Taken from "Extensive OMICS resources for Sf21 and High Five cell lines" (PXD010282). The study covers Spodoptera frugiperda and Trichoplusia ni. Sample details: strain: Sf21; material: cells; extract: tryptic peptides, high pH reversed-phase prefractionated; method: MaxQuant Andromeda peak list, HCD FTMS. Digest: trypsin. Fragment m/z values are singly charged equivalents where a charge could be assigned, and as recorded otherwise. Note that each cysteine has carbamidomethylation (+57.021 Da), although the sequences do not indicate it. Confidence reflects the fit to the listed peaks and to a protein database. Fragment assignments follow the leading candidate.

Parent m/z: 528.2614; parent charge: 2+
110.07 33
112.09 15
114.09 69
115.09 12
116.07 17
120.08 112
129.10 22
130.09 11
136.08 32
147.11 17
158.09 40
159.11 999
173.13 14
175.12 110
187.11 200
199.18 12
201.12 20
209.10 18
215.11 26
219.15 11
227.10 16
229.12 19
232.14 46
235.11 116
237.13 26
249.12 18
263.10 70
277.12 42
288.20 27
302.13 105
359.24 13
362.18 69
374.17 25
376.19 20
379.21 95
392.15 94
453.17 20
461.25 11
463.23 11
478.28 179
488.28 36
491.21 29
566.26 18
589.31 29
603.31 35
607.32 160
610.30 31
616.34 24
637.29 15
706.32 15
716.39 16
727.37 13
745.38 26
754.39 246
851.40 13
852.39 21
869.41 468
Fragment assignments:
y1	175.12
y2	232.14
y3	379.21
y4	478.28
y5	607.32
y6	754.39
y7	869.41
b2	187.11
b3	302.13
y1-NH3	158.09
y2-NH3	215.11
y3-NH3	362.18
y4-NH3	461.25
y5-H2O	589.31
y7-H2O	851.40
y7-NH3	852.39
a2	159.11
internal EV-CO	201.12
internal EV	229.12
internal DF-CO	235.11
internal FE-CO	249.12
internal DF	263.10
internal FE	277.12
internal FEV	376.19
internal DFE	392.15
internal VDFE	491.21
imm(R-NH3)	112.09
imm(F)	120.08
Putative peptide: SVDFEVFGR
Estimated probability: 0.99
Modified residues: none
Calculated monoisotopic mass: 1054.5084 Da
Precursor mass error: -0.1 ppm
Bond coverage: 7 of 8
Source protein: Acylphosphatase (LOC118276276, A0A2H1V3B6)
Organism: Spodoptera frugiperda
Precursor neutral mass: 1054.508 Da